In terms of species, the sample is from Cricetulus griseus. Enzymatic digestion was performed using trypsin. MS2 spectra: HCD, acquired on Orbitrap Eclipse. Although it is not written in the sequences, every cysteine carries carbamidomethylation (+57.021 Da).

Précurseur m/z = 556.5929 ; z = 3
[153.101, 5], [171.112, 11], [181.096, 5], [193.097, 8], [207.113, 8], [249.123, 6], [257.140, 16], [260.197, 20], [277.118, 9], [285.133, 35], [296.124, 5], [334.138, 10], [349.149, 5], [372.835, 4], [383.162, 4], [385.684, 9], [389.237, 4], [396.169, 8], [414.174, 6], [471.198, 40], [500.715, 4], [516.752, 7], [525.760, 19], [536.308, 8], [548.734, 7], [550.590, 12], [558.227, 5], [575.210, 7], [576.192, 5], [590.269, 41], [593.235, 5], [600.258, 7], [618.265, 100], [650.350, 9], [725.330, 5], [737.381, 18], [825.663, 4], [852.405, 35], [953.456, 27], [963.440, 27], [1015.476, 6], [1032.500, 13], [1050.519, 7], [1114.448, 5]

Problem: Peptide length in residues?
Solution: Peptide length = 14 residues.

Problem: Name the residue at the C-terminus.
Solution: K, that is, lysine.

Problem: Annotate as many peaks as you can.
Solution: y2 +LK (260.197), y3 +E (389.237), y4 +F (536.308), y5 +N (650.350), y6 +S (737.381), y7 +D (852.405), y8 +T (953.456), y9 +P (1050.519), y9^2 (525.760), b2 +HF (285.133), b3 +E (414.174), b4 +G (471.198), b5 +F (618.265), y9-18 (1032.500), y9-18^2 (516.752), b3-18 (396.169), b5-18 (600.258), b9-18^2 (500.715), b10-18 (1114.448), b10-17^2 (558.227), a2 (257.140), a5 (590.269), precursor-18^3 (550.590), int. FE-28 (249.123), int. FE (277.118), int. FEG (334.138), int. SNF (349.149)

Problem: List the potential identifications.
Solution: HFEGFPTDSNFELK - 99%

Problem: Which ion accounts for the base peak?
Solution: m/z 618.265: b5, the first 5 residues (HFEGF), charge 1+.

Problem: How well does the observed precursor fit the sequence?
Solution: The error is -3.5 ppm relative to the theoretical m/z of 556.5949.